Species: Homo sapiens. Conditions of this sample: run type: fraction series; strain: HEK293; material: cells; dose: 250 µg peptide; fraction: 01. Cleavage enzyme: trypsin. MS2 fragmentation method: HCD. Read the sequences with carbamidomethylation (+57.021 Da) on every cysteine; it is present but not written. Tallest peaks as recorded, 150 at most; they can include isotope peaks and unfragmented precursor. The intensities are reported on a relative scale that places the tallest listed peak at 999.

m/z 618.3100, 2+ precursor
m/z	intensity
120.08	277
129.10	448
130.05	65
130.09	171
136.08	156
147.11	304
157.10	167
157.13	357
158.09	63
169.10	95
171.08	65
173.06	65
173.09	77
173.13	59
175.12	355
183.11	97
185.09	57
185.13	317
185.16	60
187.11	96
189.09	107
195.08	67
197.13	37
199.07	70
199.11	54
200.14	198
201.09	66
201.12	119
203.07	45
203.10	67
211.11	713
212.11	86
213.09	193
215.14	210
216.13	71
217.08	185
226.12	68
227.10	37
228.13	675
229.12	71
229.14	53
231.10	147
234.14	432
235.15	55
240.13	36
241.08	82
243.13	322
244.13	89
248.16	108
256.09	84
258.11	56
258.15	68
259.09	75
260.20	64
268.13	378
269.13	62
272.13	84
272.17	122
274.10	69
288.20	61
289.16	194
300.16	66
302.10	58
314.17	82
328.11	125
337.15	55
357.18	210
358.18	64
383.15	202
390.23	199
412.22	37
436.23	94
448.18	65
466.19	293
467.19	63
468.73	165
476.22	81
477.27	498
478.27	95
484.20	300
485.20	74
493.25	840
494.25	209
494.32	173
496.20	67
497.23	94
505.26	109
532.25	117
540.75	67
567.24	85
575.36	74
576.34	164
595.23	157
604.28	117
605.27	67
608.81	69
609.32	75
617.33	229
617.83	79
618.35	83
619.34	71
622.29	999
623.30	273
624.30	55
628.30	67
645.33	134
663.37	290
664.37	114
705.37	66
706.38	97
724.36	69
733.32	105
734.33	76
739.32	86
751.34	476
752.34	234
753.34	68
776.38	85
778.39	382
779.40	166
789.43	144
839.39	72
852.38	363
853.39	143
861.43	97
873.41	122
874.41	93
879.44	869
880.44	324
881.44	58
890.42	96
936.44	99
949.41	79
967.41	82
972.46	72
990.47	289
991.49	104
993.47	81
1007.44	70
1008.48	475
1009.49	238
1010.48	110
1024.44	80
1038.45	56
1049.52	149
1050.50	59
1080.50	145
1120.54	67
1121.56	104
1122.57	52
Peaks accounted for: 147.11 -> y1, 234.14 -> y2, 390.23 -> y4, 477.27 -> y5, 576.34 -> y6, 663.37 -> y7, 778.39 -> y8, 879.44 -> y9, 1008.48 -> y10, 1121.56 -> y11, 228.13 -> b2, 357.18 -> b3, 129.10 -> y1-H2O, 130.09 -> y1-NH3, 216.13 -> y2-H2O, 861.43 -> y9-H2O, 990.47 -> y10-H2O, 200.14 -> a2, 226.12 -> int(VSG-H2O), 244.13 -> int(VSG), 229.14 -> b2 M+1, 235.15 -> y2 M+1, 358.18 -> b3 M+1, 478.27 -> y5 M+1, 664.37 -> y7 M+1, 779.40 -> y8 M+1, 880.44 -> y9 M+1, 881.44 -> y9 M+2, 1009.49 -> y10 M+1, 1122.57 -> y11 M+1
Top hit: (carb)-ALETDSVSGVSK, probability 0.90
Error: +1.1 ppm
Share of listed intensity explained: 31%
Bond coverage: 10 of 11
Protein: Polycomb protein SUZ12 (SUZ12, Q15022)
Position in protein: 721-732
Measured neutral mass: 1234.605 Da
Stretches of unproven order: G9-V10